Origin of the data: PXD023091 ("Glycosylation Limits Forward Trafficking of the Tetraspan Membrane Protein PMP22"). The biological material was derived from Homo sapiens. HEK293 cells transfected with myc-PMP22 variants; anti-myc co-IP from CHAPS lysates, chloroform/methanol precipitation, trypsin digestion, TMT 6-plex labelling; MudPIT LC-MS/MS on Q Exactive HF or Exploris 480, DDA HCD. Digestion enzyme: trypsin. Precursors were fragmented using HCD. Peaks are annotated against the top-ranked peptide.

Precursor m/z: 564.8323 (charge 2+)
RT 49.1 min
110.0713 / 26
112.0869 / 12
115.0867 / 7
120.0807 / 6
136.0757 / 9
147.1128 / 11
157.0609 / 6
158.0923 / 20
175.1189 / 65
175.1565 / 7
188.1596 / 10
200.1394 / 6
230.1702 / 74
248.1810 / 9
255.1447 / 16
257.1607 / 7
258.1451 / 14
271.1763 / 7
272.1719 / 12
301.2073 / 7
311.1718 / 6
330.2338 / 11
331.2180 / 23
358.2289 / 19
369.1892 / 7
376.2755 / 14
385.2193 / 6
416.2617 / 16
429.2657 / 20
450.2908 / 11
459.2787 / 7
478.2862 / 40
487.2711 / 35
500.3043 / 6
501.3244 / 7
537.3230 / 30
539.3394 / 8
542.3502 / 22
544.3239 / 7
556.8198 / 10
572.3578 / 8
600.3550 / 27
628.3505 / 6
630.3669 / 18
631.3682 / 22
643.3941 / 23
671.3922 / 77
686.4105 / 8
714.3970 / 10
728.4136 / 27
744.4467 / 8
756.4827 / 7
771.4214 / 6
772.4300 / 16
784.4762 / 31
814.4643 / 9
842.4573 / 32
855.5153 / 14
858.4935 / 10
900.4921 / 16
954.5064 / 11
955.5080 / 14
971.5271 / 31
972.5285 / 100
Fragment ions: {"imm(R-NH3)": 112.0869, "y1-NH3": 158.0923, "y1": 175.1189, "intact tag": 230.1702, "y2-NH3": 255.1447, "y2": 272.1719, "y3-NH3": 369.1892, "b3": 501.3244, "b4": 630.3669}
Proposed sequence: [TMT6plex]-GTIEINPR
Certainty: probable, 95%
PTMs: a TMT 6/10/11-plex tag on the N-terminus | Molecular formula: C46[13C]4H86N13[15N]O15 | Theoretical neutral mass: 1127.6502 Da | Error: -0.1 ppm | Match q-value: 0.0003 | Species: Homo sapiens